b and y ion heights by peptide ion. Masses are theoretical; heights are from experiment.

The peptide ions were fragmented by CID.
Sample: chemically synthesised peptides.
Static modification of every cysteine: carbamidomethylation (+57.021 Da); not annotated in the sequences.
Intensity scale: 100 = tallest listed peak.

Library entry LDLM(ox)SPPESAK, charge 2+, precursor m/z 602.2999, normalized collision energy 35
• productMz=218.150 intensity=2 assignment=y2
• productMz=229.118 intensity=6 assignment=b2
• productMz=266.142 intensity=1 assignment=y5++
• productMz=305.182 intensity=13 assignment=y3
• productMz=314.669 intensity=1 assignment=y6++
• productMz=342.202 intensity=10 assignment=b3
• productMz=358.185 intensity=2 assignment=y7++
• productMz=431.702 intensity=7 assignment=y8++
• productMz=434.225 intensity=2 assignment=y4
• productMz=488.244 intensity=100 assignment=y9++
• productMz=489.238 intensity=36 assignment=b4
• productMz=531.277 intensity=10 assignment=y5
• productMz=545.758 intensity=6 assignment=y10++
• productMz=576.270 intensity=24 assignment=b5
• productMz=628.330 intensity=73 assignment=y6
• productMz=673.323 intensity=2 assignment=b6
• productMz=715.362 intensity=88 assignment=y7
• productMz=770.375 intensity=1 assignment=b7
• productMz=862.398 intensity=36 assignment=y8
• productMz=899.418 intensity=12 assignment=b8
• productMz=975.482 intensity=10 assignment=y9
• productMz=986.450 intensity=5 assignment=b9
• productMz=1057.487 intensity=10 assignment=b10
• productMz=1090.509 intensity=3 assignment=y10

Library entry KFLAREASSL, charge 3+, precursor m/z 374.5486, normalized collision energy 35
• productMz=132.102 intensity=4 assignment=y1
• productMz=195.131 intensity=1 assignment=b3++
• productMz=219.134 intensity=3 assignment=y2
• productMz=230.650 intensity=1 assignment=b4++
• productMz=276.171 intensity=1 assignment=b2
• productMz=306.166 intensity=1 assignment=y3
• productMz=308.700 intensity=1 assignment=b5++
• productMz=367.196 intensity=1 assignment=y7++
• productMz=373.221 intensity=1 assignment=b6++
• productMz=377.203 intensity=1 assignment=y4
• productMz=389.255 intensity=1 assignment=b3
• productMz=408.740 intensity=3 assignment=b7++
• productMz=423.738 intensity=1 assignment=y8++
• productMz=452.256 intensity=13 assignment=b8++
• productMz=460.292 intensity=1 assignment=b4
• productMz=495.772 intensity=100 assignment=b9++
• productMz=506.246 intensity=1 assignment=y5
• productMz=616.393 intensity=1 assignment=b5
• productMz=662.347 intensity=1 assignment=y6
• productMz=733.384 intensity=1 assignment=y7
• productMz=745.436 intensity=1 assignment=b6
• productMz=816.473 intensity=1 assignment=b7
• productMz=846.468 intensity=1 assignment=y8

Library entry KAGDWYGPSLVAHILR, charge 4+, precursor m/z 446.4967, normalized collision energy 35
• productMz=129.084 intensity=2 assignment=b3++
• productMz=144.605 intensity=1 assignment=y2++
• productMz=175.119 intensity=1 assignment=y1
• productMz=180.120 intensity=1 assignment=y4+++
• productMz=200.139 intensity=1 assignment=b2
• productMz=201.147 intensity=1 assignment=y3++
• productMz=236.822 intensity=1 assignment=y6+++
• productMz=257.161 intensity=1 assignment=b3
• productMz=269.677 intensity=1 assignment=y4++
• productMz=279.637 intensity=3 assignment=b5++
• productMz=288.203 intensity=2 assignment=y2
• productMz=303.527 intensity=2 assignment=y8+++
• productMz=305.195 intensity=1 assignment=y5++
• productMz=335.878 intensity=57 assignment=y9+++
• productMz=354.885 intensity=66 assignment=y10+++
• productMz=361.169 intensity=21 assignment=b6++
• productMz=372.188 intensity=3 assignment=b4
• productMz=389.680 intensity=37 assignment=b7++
• productMz=401.287 intensity=3 assignment=y3
• productMz=409.240 intensity=17 assignment=y11+++
• productMz=411.271 intensity=4 assignment=y7++
• productMz=438.206 intensity=6 assignment=b8++
• productMz=454.787 intensity=6 assignment=y8++
• productMz=461.567 intensity=1 assignment=b13+++
• productMz=481.722 intensity=2 assignment=b9++
• productMz=503.314 intensity=71 assignment=y9++
• productMz=509.609 intensity=1 assignment=y13+++
• productMz=528.616 intensity=1 assignment=y14+++
• productMz=531.825 intensity=100 assignment=y10++
• productMz=536.956 intensity=1 assignment=b15+++
• productMz=538.264 intensity=2 assignment=b10++
• productMz=538.346 intensity=2 assignment=y4
• productMz=552.295 intensity=3 assignment=y15+++
• productMz=558.267 intensity=12 assignment=b5
• productMz=609.383 intensity=1 assignment=y5
• productMz=613.356 intensity=10 assignment=y11++
• productMz=623.317 intensity=1 assignment=b12++
• productMz=706.396 intensity=1 assignment=y12++
• productMz=708.452 intensity=1 assignment=y6
• productMz=721.330 intensity=14 assignment=b6
• productMz=778.352 intensity=11 assignment=b7
• productMz=792.420 intensity=1 assignment=y14++
• productMz=804.930 intensity=1 assignment=b15++
• productMz=821.536 intensity=1 assignment=y7
• productMz=827.939 intensity=1 assignment=y15++

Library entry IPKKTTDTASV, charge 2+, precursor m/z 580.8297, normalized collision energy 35
• productMz=205.118 intensity=9 assignment=y2
• productMz=211.144 intensity=3 assignment=b2
• productMz=276.155 intensity=1 assignment=y3
• productMz=335.218 intensity=1 assignment=b6++
• productMz=339.239 intensity=4 assignment=b3
• productMz=377.203 intensity=4 assignment=y4
• productMz=392.732 intensity=1 assignment=b7++
• productMz=443.256 intensity=2 assignment=b8++
• productMz=467.334 intensity=7 assignment=b4
• productMz=475.761 intensity=26 assignment=y9++
• productMz=478.774 intensity=38 assignment=b9++
• productMz=492.230 intensity=1 assignment=y5
• productMz=522.290 intensity=68 assignment=b10++
• productMz=524.288 intensity=100 assignment=y10++
• productMz=568.382 intensity=3 assignment=b5
• productMz=593.278 intensity=1 assignment=y6
• productMz=669.429 intensity=3 assignment=b6
• productMz=694.325 intensity=1 assignment=y7
• productMz=784.456 intensity=14 assignment=b7
• productMz=822.420 intensity=8 assignment=y8
• productMz=885.504 intensity=5 assignment=b8
• productMz=950.515 intensity=10 assignment=y9
• productMz=956.541 intensity=14 assignment=b9
• productMz=1043.573 intensity=1 assignment=b10
• productMz=1047.568 intensity=6 assignment=y10

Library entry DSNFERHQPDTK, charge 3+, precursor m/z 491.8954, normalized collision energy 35
• productMz=147.113 intensity=1 assignment=y1
• productMz=182.097 intensity=1 assignment=y3++
• productMz=203.066 intensity=2 assignment=b2
• productMz=248.160 intensity=27 assignment=y2
• productMz=294.653 intensity=1 assignment=y5++
• productMz=317.109 intensity=1 assignment=b3
• productMz=363.182 intensity=1 assignment=y6++
• productMz=363.187 intensity=1 assignment=y3
• productMz=375.164 intensity=1 assignment=b6++
• productMz=441.233 intensity=8 assignment=y7++
• productMz=443.694 intensity=5 assignment=b7++
• productMz=460.240 intensity=14 assignment=y4
• productMz=464.178 intensity=2 assignment=b4
• productMz=505.754 intensity=6 assignment=y8++
• productMz=507.723 intensity=21 assignment=b8++
• productMz=556.249 intensity=6 assignment=b9++
• productMz=579.289 intensity=13 assignment=y9++
• productMz=588.299 intensity=1 assignment=y5
• productMz=593.220 intensity=2 assignment=b5
• productMz=613.763 intensity=100 assignment=b10++
• productMz=636.310 intensity=22 assignment=y10++
• productMz=664.287 intensity=6 assignment=b11++
• productMz=679.826 intensity=2 assignment=y11++
• productMz=725.358 intensity=1 assignment=y6
• productMz=749.321 intensity=1 assignment=b6
• productMz=881.459 intensity=1 assignment=y7
• productMz=886.380 intensity=4 assignment=b7
• productMz=1010.501 intensity=1 assignment=y8
• productMz=1014.439 intensity=1 assignment=b8
• productMz=1111.492 intensity=1 assignment=b9

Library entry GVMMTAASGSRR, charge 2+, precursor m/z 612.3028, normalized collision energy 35
• productMz=175.119 intensity=13 assignment=y1
• productMz=288.138 intensity=40 assignment=b3
• productMz=317.175 intensity=7 assignment=y6++
• productMz=331.220 intensity=6 assignment=y2
• productMz=352.694 intensity=15 assignment=y7++
• productMz=403.217 intensity=19 assignment=y8++
• productMz=418.252 intensity=8 assignment=y3
• productMz=419.178 intensity=7 assignment=b4
• productMz=468.738 intensity=44 assignment=y9++
• productMz=475.274 intensity=19 assignment=y4
• productMz=520.226 intensity=21 assignment=b5
• productMz=525.247 intensity=32 assignment=b11++
• productMz=534.258 intensity=100 assignment=y10++
• productMz=562.306 intensity=31 assignment=y5
• productMz=583.792 intensity=8 assignment=y11++
• productMz=591.263 intensity=37 assignment=b6
• productMz=633.343 intensity=21 assignment=y6
• productMz=662.300 intensity=14 assignment=b7
• productMz=704.380 intensity=26 assignment=y7
• productMz=749.332 intensity=5 assignment=b8
• productMz=805.427 intensity=31 assignment=y8
• productMz=806.354 intensity=11 assignment=b9
• productMz=893.386 intensity=6 assignment=b10
• productMz=936.468 intensity=13 assignment=y9
• productMz=1049.487 intensity=67 assignment=b11
• productMz=1067.508 intensity=58 assignment=y10